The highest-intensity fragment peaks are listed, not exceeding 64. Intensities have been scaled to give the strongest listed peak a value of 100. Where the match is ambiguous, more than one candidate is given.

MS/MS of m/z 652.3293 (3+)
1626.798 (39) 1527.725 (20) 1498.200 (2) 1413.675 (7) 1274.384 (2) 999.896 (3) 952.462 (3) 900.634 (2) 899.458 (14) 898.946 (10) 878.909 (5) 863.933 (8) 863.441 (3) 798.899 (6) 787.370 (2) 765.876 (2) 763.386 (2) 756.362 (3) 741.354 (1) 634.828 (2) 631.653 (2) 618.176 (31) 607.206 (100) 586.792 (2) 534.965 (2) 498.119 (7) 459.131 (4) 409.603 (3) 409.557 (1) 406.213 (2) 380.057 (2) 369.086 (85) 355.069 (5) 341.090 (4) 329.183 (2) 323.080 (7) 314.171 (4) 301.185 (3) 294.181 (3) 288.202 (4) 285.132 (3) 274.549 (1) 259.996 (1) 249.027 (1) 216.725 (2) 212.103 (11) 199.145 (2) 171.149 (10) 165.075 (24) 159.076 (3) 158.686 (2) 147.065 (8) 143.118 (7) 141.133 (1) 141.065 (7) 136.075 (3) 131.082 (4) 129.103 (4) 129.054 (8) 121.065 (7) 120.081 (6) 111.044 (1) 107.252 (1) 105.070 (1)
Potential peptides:
1. GTAVVNGEFKDLSLDDFK (confidence 90%)
PTMs: none
Chemical formula: C87H135N21O30
Monoisotopic mass: 1953.9684 Da
Bond coverage: 7 of 17
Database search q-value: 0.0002
Protein match: Thioredoxin-dependent peroxide reductase, mitochondrial (PRDX3, P30048)
Residues: 74-91
Order not fixed by the main ion series: G1-T2, G7-K10, D11-D16, F17-K18
Annotation: 120.081 -> imm. F, 129.103 -> y1-H2O, 131.082 -> a2, 141.065 -> b2-H2O, 159.076 -> b2, 212.103 -> b3-H2O, 294.181 -> y2, 301.185 -> a4, 329.183 -> b4, 863.441 -> y15^2, 898.946 -> y16^2, 952.462 -> y8, 1413.675 -> y12, 1527.725 -> y13, 1626.798 -> y14

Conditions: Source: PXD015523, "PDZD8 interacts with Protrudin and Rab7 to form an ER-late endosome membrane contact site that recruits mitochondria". The sample analysed here came from Homo sapiens. Recorded for this sample: strain: HCT116; material: cells; treatment: DSP crosslinking; extract: immunoprecipitation, on-bead tryptic digest. The enzyme used for digestion was trypsin. Recorded on Q Exactive Plus. These are deconvoluted peaks, so an ion of higher charge, the precursor included, can appear at its 1+ m/z.